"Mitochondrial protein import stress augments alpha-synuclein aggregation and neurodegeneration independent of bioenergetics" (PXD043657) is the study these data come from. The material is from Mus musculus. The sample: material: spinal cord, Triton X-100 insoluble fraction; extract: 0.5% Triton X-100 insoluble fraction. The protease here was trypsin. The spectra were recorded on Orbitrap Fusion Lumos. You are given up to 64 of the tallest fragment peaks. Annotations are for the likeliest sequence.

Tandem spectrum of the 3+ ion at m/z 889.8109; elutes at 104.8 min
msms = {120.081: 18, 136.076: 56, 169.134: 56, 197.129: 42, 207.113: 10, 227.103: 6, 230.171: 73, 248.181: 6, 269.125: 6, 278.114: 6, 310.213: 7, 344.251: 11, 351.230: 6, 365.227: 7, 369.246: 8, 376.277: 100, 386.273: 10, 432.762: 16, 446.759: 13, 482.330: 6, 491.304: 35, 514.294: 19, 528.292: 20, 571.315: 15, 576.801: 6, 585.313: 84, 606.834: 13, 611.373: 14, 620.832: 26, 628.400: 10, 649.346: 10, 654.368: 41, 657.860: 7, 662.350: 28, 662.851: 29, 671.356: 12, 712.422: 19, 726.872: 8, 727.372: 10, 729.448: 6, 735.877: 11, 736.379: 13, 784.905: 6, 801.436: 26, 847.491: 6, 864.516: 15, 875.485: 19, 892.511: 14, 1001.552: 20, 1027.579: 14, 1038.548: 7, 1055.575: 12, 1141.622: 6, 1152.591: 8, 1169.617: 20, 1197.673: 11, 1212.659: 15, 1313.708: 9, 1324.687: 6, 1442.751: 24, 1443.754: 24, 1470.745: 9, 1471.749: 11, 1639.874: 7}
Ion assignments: 376.277 -> y1; 491.304 -> y2; 654.368 -> y3; 801.436 -> y4; 1001.552 -> y6; 1197.673 -> y8; 386.273 -> b1; 628.400 -> b3; 729.448 -> b4; 365.227 -> b4++; 892.511 -> b5; 446.759 -> b5++; 1055.575 -> b6; 528.292 -> b6++; 1169.617 -> b7; 585.313 -> b7++; 620.832 -> b8++; 671.356 -> b9++; 1470.745 -> b10; 735.877 -> b10++; 482.330 -> b2-NH3; 611.373 -> b3-NH3; 712.422 -> b4-NH3; 875.485 -> b5-NH3; 1038.548 -> b6-NH3; 1152.591 -> b7-NH3; 576.801 -> b7-NH3++; 1324.687 -> b9-NH3; 662.350 -> b9-H2O++; 726.872 -> b10-H2O++; 864.516 -> a5; 1027.579 -> a6; 1141.622 -> a7; 1442.751 -> a10; 169.134 -> int PV-CO; 197.129 -> int PV; 227.103 -> int EP; 278.114 -> int YN; 310.213 -> int PVI; 120.081 -> Imm-F; 136.076 -> Imm-Y; 230.171 -> cleaved tag; 662.851 -> b9-H2O++ 13C; 727.372 -> b10-H2O++ 13C; 736.379 -> b10++ 13C; 1443.754 -> a10 13C; 1471.749 -> b10 13C
Candidate peptides:
1) [+229.1629]-RLETYYNATEPVISFYDK[+229.1629] | confident
Formula: C118[13C]8H189N25[15N]2O36
Monoisotopic mass: 2666.3998 Da
Precursor error: +4.2 ppm
Matched intensity: 86%
Bonds covered: 14 of 17
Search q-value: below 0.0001
Organism: Mus musculus
Order not shown by the fragments: L2-E3, P11-V12, I13-S14